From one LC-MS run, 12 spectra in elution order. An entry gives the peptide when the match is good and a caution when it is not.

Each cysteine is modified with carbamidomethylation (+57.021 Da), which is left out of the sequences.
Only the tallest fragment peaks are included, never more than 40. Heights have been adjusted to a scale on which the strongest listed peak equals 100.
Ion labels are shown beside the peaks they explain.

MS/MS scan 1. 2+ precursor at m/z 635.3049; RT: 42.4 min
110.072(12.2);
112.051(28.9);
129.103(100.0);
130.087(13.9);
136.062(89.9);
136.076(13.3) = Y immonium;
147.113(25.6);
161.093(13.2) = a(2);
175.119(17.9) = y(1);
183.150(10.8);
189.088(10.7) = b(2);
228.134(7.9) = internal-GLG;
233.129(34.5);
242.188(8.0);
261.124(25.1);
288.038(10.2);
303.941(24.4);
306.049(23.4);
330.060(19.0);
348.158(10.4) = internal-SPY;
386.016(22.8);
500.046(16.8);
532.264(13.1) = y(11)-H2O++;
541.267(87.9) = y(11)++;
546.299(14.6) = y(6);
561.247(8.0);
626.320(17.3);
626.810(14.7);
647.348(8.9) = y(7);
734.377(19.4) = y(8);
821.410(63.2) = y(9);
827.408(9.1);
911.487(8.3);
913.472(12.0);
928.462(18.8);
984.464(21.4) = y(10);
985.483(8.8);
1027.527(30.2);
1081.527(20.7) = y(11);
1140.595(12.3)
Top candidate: TSPYSSTGLGGSR
Match probability: 0.90
Modified residues: none
Observed mass: 1268.595 Da
Order not shown by the fragments: T1-S2, G8-S12

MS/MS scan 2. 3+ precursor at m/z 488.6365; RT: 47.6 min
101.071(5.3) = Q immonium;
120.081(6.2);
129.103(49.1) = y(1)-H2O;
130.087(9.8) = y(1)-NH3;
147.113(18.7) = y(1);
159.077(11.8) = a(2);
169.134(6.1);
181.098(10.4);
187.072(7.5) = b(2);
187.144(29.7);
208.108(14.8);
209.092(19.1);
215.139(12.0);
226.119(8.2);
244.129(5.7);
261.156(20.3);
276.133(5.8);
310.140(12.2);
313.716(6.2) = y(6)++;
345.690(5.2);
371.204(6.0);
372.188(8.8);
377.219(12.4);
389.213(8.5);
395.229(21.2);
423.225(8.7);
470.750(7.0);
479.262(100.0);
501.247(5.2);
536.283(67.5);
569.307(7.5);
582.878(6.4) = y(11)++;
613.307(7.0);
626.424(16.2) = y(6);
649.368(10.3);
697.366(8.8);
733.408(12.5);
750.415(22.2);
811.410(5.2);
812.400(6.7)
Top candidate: DALKGPQKPAVLVK
Match probability: 0.90
Modified residues: none
Observed mass: 1462.888 Da
Order not shown by the fragments: D1-A2, K4-K8, P9-V13

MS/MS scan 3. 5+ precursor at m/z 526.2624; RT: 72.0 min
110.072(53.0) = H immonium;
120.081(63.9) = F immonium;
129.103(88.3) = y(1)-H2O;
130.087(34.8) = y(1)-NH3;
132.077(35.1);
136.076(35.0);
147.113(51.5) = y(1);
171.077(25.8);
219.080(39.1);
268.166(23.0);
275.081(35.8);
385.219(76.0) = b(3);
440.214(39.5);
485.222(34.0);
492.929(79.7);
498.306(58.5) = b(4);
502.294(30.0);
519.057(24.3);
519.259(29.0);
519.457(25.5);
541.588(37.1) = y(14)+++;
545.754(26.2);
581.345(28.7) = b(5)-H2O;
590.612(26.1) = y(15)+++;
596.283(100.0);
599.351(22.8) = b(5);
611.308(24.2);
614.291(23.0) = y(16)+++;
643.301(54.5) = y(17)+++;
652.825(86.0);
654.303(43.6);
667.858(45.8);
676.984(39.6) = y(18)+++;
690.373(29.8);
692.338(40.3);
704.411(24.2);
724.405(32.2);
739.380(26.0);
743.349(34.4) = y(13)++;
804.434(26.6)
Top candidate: RLDLTTSAFHWGDRAEAHGEVMK
Match probability: 0.90
Modified residues: none
Observed mass: 2626.276 Da
Order not shown by the fragments: R1-D3, W11-M22

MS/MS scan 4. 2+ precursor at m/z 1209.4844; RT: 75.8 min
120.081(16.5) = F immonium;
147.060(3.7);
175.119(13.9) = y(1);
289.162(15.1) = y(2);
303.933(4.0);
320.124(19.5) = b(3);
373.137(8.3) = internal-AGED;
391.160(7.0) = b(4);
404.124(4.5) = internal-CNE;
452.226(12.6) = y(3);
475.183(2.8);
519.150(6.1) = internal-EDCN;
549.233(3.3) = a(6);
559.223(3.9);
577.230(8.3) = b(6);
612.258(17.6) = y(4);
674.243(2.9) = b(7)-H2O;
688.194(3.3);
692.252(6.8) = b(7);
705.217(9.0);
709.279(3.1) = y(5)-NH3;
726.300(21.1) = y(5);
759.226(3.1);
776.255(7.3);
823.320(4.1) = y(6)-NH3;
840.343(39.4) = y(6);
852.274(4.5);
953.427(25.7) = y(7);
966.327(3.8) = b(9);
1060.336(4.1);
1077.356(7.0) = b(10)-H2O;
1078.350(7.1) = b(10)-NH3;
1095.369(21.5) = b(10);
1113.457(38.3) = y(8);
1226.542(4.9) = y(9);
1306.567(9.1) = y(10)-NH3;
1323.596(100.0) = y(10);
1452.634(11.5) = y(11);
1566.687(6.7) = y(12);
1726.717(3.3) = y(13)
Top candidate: DGFAGEDCNEPLCLNNCYNR
Match probability: 0.99
Modified residues: only the fixed ones
Observed mass: 2416.954 Da
Order not shown by the fragments: D1-F3, G5-E6

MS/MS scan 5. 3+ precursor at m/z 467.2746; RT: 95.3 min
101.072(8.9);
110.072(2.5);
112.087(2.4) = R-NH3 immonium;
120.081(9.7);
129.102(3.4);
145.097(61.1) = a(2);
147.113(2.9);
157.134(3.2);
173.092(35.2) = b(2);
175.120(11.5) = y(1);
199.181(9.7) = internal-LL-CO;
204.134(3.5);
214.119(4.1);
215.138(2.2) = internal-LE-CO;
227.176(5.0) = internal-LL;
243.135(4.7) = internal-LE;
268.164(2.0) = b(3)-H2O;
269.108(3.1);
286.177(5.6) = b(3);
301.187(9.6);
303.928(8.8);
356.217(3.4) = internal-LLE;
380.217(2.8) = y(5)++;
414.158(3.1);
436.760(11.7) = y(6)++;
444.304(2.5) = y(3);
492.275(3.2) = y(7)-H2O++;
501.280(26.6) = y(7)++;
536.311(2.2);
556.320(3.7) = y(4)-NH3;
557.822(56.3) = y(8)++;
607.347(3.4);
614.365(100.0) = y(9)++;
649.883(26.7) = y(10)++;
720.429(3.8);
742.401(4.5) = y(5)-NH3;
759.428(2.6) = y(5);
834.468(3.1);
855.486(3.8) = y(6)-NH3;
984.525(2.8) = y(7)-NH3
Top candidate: TALLELWELRR
Match probability: 0.99
Modified residues: none
Observed mass: 1398.802 Da
Order not shown by the fragments: W7-E8, L9-R10
Likely co-fragmented peptide: VNLAELFK [z=2] - y(1) 147.113, b(2) 214.119, y(4) 536.311, y(5) 607.347, y(6) 720.429, y(7) 834.468

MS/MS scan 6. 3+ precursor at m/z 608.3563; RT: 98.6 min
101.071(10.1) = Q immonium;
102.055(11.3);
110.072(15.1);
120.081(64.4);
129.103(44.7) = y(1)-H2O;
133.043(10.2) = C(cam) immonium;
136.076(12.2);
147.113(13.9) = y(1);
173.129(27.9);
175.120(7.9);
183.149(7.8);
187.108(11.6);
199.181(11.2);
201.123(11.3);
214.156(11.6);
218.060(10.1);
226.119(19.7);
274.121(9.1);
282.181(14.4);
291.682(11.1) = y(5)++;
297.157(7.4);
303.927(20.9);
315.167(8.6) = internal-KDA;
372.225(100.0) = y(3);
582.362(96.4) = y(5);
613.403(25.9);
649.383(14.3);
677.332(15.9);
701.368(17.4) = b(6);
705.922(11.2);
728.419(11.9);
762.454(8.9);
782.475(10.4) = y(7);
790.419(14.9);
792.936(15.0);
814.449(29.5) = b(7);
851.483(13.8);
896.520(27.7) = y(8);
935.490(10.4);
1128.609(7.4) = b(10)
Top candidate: IKDALCLINSIPLPQK
Match probability: 0.99
Modified residues: only the fixed ones
Observed mass: 1822.047 Da
Order not shown by the fragments: I1-C6, P12-L13, P14-Q15

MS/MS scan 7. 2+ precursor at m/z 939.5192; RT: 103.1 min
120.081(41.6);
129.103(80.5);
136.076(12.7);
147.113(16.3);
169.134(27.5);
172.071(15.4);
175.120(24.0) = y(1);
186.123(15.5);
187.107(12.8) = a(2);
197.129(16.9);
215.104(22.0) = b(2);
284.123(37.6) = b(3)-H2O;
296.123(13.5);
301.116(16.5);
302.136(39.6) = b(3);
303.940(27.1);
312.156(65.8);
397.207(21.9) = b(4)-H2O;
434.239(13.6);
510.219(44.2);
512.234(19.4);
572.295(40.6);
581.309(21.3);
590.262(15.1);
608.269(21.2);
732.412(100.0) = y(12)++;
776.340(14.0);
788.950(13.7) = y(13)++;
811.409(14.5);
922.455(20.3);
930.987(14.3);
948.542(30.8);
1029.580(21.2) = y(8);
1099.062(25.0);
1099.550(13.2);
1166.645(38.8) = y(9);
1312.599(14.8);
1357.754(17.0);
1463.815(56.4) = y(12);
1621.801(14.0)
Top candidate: DVSLPSLHQNSLWLLR
Match probability: 0.90
Modified residues: none
Observed mass: 1877.024 Da
Order not shown by the fragments: D1-V2, P5-L7, Q9-L15

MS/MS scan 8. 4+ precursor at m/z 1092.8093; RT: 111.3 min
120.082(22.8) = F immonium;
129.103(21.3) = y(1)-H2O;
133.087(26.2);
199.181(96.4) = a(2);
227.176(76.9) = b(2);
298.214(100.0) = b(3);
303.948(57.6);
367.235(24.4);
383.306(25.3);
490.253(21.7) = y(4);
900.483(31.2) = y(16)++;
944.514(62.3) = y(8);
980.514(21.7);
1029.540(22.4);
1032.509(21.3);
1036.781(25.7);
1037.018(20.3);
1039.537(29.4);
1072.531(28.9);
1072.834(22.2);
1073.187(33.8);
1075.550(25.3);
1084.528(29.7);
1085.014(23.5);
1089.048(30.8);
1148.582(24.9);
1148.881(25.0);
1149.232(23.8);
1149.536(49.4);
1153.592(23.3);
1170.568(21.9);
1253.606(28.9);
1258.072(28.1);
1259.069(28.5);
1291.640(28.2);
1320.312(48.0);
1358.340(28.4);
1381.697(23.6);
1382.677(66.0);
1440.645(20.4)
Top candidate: LIALSIDSVEDHLAWSKDINAYNGETPTEKLPFPIIDDK
Match probability: 0.60
Other candidates: something else (0.40)
Observed mass: 4367.208 Da

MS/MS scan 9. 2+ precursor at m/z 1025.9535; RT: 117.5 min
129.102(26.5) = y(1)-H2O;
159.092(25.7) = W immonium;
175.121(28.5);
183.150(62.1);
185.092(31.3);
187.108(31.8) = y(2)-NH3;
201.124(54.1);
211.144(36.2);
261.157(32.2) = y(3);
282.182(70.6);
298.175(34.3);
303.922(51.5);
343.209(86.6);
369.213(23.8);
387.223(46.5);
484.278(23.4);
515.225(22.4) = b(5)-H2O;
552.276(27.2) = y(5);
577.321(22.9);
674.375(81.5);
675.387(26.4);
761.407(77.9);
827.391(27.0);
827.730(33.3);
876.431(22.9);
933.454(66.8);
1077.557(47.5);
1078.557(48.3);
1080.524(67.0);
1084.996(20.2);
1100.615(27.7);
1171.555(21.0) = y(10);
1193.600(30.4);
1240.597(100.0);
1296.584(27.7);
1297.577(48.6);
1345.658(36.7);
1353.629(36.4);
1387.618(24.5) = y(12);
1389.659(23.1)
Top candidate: SGTTWMSEIM[+15.9949]DMIYQGGK
Match probability: 0.35
Other candidates: SGTTWMSEIMDM[+15.9949]IYQGGK (0.25); something else (0.40)
Localization is not certain.
Observed mass: 2049.892 Da
Likely co-fragmented peptide: LSVSPLPTLTEDDELLCLFGDSPPHPAR [z=3] - y(1) 175.121, b(2) 201.124, y(3) 343.209, b(4) 387.223, b(5) 484.278, y(5) 577.321, y(6) 674.375, y(7) 761.407, y(8) 876.431, y(9) 933.454, y(10) 1080.524, y(11) 1193.600, y(12) 1353.629

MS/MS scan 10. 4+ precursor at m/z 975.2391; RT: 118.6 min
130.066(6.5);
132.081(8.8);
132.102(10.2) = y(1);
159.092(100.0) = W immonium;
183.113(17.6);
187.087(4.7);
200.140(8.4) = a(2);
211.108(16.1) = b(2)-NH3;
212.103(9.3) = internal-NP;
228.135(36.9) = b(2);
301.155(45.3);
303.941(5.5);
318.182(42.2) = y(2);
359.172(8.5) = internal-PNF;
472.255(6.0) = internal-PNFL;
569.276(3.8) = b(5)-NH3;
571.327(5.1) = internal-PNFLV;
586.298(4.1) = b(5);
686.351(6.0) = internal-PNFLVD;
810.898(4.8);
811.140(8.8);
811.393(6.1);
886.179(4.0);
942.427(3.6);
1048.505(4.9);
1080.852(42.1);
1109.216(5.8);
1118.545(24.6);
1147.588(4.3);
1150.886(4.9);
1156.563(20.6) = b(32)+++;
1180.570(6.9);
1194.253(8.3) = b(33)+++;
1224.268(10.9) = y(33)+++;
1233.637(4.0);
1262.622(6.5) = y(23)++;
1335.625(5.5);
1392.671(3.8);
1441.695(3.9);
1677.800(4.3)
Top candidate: LNPNFLVDFGKEPLGPALAHELRYPGGDCSSDIWI
Match probability: 0.60
Other candidates: something else (0.40)
Observed mass: 3896.927 Da

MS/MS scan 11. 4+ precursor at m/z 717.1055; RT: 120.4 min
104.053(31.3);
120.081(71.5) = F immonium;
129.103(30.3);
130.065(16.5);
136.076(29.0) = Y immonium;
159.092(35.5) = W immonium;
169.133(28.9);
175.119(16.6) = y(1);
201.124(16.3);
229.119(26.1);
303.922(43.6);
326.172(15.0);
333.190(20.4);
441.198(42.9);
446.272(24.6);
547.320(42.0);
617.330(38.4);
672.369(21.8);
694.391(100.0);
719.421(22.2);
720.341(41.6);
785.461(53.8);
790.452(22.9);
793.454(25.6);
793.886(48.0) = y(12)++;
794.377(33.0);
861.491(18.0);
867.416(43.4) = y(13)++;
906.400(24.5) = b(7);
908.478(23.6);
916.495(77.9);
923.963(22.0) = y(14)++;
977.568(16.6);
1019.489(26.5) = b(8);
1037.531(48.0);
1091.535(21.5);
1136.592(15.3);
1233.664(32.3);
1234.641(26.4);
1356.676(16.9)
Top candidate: KEDFAEWLLFFTNTENKDIYWR
Match probability: 0.90
Modified residues: none
Observed mass: 2864.393 Da
Order not shown by the fragments: K1-W7, F11-W21

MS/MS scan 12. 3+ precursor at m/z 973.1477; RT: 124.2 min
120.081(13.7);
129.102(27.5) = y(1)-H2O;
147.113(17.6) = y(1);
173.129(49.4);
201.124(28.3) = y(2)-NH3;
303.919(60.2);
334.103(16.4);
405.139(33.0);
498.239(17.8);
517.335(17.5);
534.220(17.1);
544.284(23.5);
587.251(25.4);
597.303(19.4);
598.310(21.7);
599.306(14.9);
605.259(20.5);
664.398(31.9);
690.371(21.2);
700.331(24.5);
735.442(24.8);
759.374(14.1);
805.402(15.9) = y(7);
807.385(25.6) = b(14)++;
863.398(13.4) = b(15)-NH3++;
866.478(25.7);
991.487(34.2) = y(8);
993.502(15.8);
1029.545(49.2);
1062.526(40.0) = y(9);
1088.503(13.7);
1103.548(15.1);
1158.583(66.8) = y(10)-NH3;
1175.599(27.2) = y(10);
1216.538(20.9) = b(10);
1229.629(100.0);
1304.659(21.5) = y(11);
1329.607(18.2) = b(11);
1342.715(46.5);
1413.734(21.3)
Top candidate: KSLQENEEEEIGNLELAWDMLDLAK
Match probability: 0.90
Modified residues: none
Observed mass: 2916.421 Da
Order not shown by the fragments: K1-E10, G12-L14, D19-A24

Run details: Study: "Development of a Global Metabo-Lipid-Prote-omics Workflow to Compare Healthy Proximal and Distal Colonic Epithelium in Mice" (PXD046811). The origin of the sample is Mus musculus. The sample: genotype: wild type; health: healthy. Peptides were generated by digestion with trypsin. Precursors were fragmented using HCD; instrument: Q Exactive HF-X.